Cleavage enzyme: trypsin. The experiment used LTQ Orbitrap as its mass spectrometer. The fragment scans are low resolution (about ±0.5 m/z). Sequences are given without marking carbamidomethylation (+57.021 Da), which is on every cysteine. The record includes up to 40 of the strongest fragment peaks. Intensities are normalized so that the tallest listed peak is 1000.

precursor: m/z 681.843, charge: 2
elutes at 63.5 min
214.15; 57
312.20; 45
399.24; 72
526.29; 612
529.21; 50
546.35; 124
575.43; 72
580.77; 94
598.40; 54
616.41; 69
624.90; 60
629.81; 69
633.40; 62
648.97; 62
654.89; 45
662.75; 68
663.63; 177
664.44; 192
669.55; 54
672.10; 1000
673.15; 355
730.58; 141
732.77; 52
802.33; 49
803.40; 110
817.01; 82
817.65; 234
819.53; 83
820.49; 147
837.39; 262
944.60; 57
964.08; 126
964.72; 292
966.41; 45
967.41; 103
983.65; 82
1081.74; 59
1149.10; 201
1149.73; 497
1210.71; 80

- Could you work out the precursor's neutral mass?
  1361.671 Da; that is (m/z − 1.00728) times 2.

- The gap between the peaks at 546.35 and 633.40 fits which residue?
  Observed difference: 87.05. Matching residue: serine (S). Residue mass: 87.03.

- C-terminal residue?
  Lysine, written K.

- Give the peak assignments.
  y4+ at 526.29, y10+ at 1149.73, y8+ at 964.72, b8+ at 837.39, y7+ at 817.65, b8-NH3+ at 820.49, y6+ at 730.58, b5+ at 546.35, b8-H2O+ at 819.53, b11+ at 1210.71, b4+ at 399.24, y10++ at 575.43, b6+ at 633.40, y11++ at 624.90, b10+ at 1081.74, b2+ at 214.15, b5-NH3+ at 529.21

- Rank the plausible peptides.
  NVGQFSGFPFEK(+6)
Conf.: confident, 99%

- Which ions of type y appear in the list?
  y4, y6, y7, y8, y10 and y11.

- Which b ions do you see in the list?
  b2, b4, b5, b6, b8, b10 and b11.

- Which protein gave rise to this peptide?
  Protein DEK (Dek, Q7TNV0), residues 130 to 141.

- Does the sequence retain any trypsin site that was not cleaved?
  It has none.